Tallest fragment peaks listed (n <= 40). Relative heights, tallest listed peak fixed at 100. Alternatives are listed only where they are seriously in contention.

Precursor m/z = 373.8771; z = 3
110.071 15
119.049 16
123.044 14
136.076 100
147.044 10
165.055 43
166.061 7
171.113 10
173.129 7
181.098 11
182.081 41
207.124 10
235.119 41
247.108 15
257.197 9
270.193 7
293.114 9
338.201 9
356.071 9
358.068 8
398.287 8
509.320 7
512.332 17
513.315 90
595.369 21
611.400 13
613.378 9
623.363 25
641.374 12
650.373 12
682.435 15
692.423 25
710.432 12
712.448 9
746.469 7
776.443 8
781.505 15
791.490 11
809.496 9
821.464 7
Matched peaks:
m/z 182.081: y1
m/z 270.193: b2
m/z 398.287: b3
m/z 512.332: b4
m/z 710.432: b6
m/z 809.496: b7
m/z 293.114: y2-18
m/z 692.423: b6-18
m/z 791.490: b7-18
m/z 682.435: a6
m/z 781.505: a7
m/z 136.076: Y immonium
Putative peptide: RLKNPTVEY (prob. 99%)
PTMs: none
Precursor mass error: +0.9 ppm
Bonds covered: 6 of 8
Species: Homo sapiens
Precursor neutral mass: 1118.609 Da
Order not shown by the fragments: R1-L2, P5-T6

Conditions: The sample is from Homo sapiens. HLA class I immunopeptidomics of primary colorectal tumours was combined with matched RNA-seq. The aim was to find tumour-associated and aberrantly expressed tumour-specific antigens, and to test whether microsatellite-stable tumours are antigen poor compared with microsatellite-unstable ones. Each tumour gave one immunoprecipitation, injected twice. The sample: material: primary tumor tissue (colon); clinical group: colorectal adenocarcinoma; extract: HLA class I peptides (W6/32 immunoprecipitation). The analysis was done without digesting the sample with a protease. Acquired on Orbitrap Ascend.